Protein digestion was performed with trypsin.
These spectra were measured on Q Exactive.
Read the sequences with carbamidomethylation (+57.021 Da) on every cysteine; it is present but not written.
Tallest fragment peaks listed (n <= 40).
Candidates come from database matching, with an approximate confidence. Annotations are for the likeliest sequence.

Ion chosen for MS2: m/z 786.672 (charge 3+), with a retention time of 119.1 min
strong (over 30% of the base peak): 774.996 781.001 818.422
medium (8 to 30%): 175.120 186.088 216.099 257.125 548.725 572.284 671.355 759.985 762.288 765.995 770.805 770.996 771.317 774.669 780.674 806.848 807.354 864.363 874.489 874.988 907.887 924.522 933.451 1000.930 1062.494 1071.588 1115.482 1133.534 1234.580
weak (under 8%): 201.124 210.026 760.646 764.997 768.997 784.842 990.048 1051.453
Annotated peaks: 175.12 -> y1 +R; 572.28 -> y4 +YSF; 671.36 -> y5 +V; 818.42 -> y6 +F; 933.45 -> y7 +D; 1062.49 -> y8 +E; 1133.53 -> y9 +A; 1234.58 -> y10 +T; 864.36 -> y15^2; 907.89 -> y16^2 +S; 1000.93 -> y17^2 +W; 1051.45 -> y18^2 +T; 1115.48 -> y20^2 +GA; 186.09 -> b2 +QG; 257.13 -> b3 +A; 780.67 -> parent-H2O^3; 781.00 -> parent-NH3^3; 201.12 -> internal VT
Interpretation: QGATWSDGSPVTAEDFVYSFR, carrying a calcium ion in place of two protons (+37.947 Da) at an undetermined site
Confidence: fairly confident, 90%
Observed mass: 2356.994 Da